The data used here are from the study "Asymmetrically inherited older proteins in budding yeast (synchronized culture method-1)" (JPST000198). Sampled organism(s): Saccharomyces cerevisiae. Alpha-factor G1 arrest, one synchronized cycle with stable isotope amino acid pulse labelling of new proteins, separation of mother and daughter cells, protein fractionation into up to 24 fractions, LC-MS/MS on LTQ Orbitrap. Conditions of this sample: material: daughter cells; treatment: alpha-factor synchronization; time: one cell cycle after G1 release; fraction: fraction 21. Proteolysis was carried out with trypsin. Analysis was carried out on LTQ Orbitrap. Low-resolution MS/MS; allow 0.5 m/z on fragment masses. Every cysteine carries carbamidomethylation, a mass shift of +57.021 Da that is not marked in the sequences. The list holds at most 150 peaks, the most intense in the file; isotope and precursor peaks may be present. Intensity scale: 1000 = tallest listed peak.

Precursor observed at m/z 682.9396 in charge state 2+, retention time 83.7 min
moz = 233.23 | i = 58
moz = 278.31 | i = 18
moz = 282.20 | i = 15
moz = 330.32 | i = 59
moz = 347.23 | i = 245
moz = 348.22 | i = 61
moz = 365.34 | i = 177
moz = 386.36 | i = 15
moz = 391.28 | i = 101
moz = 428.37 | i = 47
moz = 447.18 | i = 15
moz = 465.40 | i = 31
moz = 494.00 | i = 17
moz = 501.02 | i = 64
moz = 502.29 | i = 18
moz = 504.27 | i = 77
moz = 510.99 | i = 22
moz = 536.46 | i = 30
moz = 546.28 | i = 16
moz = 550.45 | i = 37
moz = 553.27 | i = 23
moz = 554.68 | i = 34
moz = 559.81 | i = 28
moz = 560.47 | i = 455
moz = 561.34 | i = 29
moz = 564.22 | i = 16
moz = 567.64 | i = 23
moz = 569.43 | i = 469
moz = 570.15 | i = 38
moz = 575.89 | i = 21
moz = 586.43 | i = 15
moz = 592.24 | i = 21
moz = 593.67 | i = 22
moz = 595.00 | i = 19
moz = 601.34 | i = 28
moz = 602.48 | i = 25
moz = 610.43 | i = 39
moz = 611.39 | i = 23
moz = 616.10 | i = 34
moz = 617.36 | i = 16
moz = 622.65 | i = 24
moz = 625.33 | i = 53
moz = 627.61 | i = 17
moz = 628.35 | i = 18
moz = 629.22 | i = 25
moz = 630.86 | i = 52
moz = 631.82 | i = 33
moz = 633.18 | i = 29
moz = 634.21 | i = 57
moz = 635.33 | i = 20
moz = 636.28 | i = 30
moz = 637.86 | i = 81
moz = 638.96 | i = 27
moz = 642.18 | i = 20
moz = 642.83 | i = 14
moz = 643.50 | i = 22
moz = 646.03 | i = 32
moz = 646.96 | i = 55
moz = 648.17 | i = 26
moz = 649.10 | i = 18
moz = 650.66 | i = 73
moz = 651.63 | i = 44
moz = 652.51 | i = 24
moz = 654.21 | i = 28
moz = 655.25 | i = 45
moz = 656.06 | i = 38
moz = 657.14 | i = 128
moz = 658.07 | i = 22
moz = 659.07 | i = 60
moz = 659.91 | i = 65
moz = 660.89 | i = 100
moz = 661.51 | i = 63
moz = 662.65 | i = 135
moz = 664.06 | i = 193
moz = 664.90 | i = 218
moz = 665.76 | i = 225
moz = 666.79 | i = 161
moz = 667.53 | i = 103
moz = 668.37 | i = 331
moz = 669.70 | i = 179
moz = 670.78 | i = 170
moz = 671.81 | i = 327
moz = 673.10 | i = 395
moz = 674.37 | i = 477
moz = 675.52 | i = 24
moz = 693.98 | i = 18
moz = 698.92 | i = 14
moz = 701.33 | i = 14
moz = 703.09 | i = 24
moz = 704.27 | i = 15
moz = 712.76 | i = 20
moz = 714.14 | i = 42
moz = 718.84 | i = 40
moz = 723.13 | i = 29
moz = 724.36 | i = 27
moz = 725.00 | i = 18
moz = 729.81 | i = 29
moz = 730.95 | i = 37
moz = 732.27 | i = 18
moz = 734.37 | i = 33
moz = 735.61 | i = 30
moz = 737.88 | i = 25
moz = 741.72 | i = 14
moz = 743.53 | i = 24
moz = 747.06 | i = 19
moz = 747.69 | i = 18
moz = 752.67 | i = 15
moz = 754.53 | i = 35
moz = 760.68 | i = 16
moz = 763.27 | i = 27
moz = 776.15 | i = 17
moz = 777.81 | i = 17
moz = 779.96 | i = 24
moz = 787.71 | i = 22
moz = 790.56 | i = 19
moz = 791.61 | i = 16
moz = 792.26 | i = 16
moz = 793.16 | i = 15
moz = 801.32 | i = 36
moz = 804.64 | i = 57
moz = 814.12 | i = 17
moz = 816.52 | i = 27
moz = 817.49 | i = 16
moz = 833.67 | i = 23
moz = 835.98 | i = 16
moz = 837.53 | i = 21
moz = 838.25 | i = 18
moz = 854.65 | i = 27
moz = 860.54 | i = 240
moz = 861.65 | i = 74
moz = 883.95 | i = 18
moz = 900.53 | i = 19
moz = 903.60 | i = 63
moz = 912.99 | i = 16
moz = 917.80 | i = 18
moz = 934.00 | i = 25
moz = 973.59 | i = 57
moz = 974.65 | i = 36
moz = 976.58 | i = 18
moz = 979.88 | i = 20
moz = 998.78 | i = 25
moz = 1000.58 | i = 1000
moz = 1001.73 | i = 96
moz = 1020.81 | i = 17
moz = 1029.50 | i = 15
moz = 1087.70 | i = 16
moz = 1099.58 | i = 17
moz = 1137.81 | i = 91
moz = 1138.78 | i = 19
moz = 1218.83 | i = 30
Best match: NIHPVIIIQALK[+6.0201] - near certain
Calculated mass: 1363.8647 Da | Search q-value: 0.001 | Protein's organism: Saccharomyces cerevisiae | Neutral mass: 1363.865 Da
Marked peaks: b3-H2O 347.23 | b3 365.34 | y4 465.40 | y5-H2O 560.47 | y10 2+ 569.43 | y7 804.64 | y8 903.60 | y9 1000.58 | y9 M+1 1001.73 | y10 1137.81 | y10 M+1 1138.78